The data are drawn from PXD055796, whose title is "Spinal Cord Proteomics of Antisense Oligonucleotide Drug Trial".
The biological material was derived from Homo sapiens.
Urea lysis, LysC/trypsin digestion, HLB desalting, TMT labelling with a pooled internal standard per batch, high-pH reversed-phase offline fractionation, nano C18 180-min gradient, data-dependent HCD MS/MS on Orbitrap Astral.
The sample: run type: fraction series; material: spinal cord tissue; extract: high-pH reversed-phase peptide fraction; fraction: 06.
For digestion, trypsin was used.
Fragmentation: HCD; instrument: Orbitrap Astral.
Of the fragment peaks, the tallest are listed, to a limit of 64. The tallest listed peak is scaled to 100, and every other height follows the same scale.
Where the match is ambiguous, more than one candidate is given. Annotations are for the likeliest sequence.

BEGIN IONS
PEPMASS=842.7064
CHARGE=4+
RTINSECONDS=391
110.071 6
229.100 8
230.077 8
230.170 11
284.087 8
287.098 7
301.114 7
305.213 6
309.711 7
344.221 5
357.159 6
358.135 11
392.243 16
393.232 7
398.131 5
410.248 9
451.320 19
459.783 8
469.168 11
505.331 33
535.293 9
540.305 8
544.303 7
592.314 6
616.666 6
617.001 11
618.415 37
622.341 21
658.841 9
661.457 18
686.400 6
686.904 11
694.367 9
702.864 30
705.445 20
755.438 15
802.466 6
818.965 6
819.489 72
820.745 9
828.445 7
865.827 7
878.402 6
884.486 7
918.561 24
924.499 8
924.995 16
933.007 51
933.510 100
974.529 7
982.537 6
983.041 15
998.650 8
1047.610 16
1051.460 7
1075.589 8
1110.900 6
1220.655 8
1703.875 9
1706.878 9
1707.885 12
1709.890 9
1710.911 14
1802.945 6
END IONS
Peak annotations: 110.071 is immonium H, 229.100 is int. PM, 230.077 is int. DN, 287.098 is int. GDN, 301.114 is int. DNA, 305.213 is intact tag, 357.159 is int. PMQ, 358.135 is int. GDNA, 392.243 is b1, 451.320 is y1, 505.331 is b2, 618.415 is b3, 622.341 is y13+++, 661.457 is y3, 686.400 is y9++, 705.445 is b4, 802.466 is b5-NH3, 818.965 is y11++, 819.489 is b5, 884.486 is y12++, 918.561 is b6, 924.499 is y13-NH3++, 924.995 is y13-NH3++ 13C, 933.007 is y13++, 933.510 is y13++ 13C, 982.537 is y14++, 1047.610 is b7
Call: (+304.21)-SLLSNVEGDNAVPMQHNNRPTQPLK(+304.21)
Certainty: 99%
Modifications: a TMTpro tag on the N-terminus and a TMTpro tag on K25 | Molecular formula: C132[13C]14H241N39[15N]4O45S | Monoisotopic mass: 3366.7964 Da | Matched intensity: 62% | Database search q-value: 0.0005 | Organism: Homo sapiens | Order taken from the database: G8-A11, Q15-H16, N17-Q22, P23-L24